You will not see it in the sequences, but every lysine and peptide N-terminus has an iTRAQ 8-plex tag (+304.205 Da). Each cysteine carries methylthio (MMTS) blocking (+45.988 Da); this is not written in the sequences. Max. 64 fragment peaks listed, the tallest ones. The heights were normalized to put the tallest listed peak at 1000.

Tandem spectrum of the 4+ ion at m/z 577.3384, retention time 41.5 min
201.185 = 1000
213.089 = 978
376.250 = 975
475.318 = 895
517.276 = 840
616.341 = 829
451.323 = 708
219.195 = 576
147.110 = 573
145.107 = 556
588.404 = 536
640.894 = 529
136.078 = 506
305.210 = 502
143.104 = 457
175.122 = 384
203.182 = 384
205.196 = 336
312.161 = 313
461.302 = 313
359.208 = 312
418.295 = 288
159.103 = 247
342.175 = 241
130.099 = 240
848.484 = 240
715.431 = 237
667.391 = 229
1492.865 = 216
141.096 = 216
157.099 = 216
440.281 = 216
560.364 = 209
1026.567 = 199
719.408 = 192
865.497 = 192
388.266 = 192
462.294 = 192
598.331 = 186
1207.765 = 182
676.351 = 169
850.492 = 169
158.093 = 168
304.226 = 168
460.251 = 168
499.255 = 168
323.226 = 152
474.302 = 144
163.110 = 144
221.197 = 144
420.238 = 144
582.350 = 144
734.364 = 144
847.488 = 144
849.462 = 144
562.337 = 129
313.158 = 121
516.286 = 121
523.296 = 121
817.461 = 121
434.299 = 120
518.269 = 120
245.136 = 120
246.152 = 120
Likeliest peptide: AVLMEKPDVVVGTPSR
How sure: confident
Mods: only the fixed ones | Molecular formula: C88[13C]14H176N26[15N]2O29S | Precursor error: -1.9 ppm | Intensity explained: 37% | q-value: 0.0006 | From protein: Probable ATP-dependent RNA helicase DDX56 (DDX56, Q9NY93) | Neutral mass: 2305.324 Da
Labelled peaks: 158.093: y1-17, 175.122: y1, 305.210: whole tag, 342.175: y3-17, 359.208: y3, 376.250: b1, 460.251: y4, 475.318: b2, 499.255: y5-18, 517.276: y5, 588.404: b3, 598.331: y6-18, 616.341: y6, 640.894: b6^2, 848.484: b5, 1026.567: y10, 1492.865: b8

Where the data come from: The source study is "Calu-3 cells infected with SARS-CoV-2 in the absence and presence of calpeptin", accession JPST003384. This one is from Homo sapiens. Experimental condition: strain: Calu-3; material: cells. Proteolysis: trypsin. The experiment used TripleTOF 5600 as its mass spectrometer.